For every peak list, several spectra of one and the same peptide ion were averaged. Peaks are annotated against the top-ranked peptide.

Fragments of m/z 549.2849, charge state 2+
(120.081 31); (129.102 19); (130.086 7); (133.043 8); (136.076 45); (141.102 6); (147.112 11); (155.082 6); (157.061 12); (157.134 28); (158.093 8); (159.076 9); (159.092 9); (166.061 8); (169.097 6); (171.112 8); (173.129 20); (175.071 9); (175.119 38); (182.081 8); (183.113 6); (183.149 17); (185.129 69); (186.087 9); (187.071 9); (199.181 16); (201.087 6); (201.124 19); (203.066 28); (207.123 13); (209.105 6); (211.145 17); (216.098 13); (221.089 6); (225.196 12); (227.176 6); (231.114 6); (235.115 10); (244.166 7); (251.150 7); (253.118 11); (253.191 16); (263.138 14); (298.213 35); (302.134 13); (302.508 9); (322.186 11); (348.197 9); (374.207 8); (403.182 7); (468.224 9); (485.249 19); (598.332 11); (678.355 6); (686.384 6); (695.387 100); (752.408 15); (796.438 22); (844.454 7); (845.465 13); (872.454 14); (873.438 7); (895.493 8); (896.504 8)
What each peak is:
* 120.081 = F immonium
* 136.076 = Y immonium
* 158.093 = y1-NH3
* 175.071 = a2
* 175.119 = y1
* 203.066 = b2
* 302.134 = b3
* 322.186 = y2
* 348.197 = y5++
* 374.207 = int(PIY)
* 403.182 = b4
* 468.224 = y3-NH3
* 485.249 = y3
* 598.332 = y4
* 678.355 = y5-NH3
* 695.387 = y5
* 796.438 = y6
* 895.493 = y7
* 896.504 = y7 iso1
Matches:
1) SDVTPIYFR (firm)
Elemental formula: C51H76N12O15
Intensity explained: 41%
Cleavages seen: 7 of 8
Protein: Inducible lysine decarboxylase (cadA, P0A9H3)
Location: 255-263

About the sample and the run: This sample is of Escherichia coli origin. The technique used to fragment the peptides was HCD.